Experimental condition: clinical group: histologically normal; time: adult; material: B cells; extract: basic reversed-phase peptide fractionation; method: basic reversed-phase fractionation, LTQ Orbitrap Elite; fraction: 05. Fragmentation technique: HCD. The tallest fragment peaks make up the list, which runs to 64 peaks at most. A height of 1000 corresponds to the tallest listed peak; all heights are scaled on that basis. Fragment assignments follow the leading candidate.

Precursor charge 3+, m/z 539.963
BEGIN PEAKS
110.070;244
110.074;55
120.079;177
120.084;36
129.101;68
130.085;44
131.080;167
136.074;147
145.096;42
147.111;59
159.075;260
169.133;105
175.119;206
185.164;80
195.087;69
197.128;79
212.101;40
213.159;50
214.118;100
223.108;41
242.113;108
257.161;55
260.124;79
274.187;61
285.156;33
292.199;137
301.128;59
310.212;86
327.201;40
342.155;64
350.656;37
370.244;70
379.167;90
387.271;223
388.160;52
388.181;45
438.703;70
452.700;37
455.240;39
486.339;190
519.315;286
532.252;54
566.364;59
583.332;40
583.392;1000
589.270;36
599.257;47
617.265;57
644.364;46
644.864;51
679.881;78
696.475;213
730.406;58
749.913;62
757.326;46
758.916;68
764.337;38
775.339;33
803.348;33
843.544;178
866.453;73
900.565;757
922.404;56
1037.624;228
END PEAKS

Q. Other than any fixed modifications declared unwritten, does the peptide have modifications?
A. Modifications to report: none.

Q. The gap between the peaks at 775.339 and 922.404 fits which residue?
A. The match is phenylalanine (F): gap 147.065, residue mass 147.068.

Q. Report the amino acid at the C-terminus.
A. Arginine (R)

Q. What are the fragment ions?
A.
- 583.392: y5
- 900.565: y8
- 519.315: y9²⁺
- 159.075: b2
- 110.070: immonium H
- 1037.624: y9
- 387.271: y3
- 696.475: y6
- 175.119: y1
- 486.339: y4
- 843.544: y7
- 120.079: immonium F
- 131.080: a2
- 136.074: immonium Y
- 292.199: y5²⁺
- 242.113: b3-H2O
- 169.133: internal PV-CO
- 379.167: b8-H2O²⁺
- 310.212: internal LPV
- 185.164: internal VL-CO
- 197.128: internal PV
- 260.124: b3
- 679.881: y12²⁺
- 370.244: y3-NH3
- 195.087: internal HG
- 758.916: y14²⁺
- 342.155: internal HGF
- 749.913: y14-H2O²⁺
- 274.187: y2
- 566.364: y5-NH3
- 301.128: internal YH
- 730.406: y13²⁺
- 922.404: b9
- 257.161: y2-NH3
- 388.160: internal SYH
- 644.864: y11²⁺ M+1
- 213.159: internal VL
- 757.326: b8-H2O
- 644.364: y11²⁺
- 455.240: internal HGFL
- 452.700: b9-H2O²⁺
- 350.656: b7-H2O²⁺
- 775.339: b8

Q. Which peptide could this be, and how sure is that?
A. TGTASYHGFLPVLVR, 0.99

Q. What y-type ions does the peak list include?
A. y1, y2, y3, y4, y5, y6, y7, y8, y9, y11, y12, y13 and y14.

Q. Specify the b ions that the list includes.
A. b2, b3, b8 and b9.

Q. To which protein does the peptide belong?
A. E3 ubiquitin-protein ligase HUWE1 (HUWE1, Q7Z6Z7), residues 350 to 364.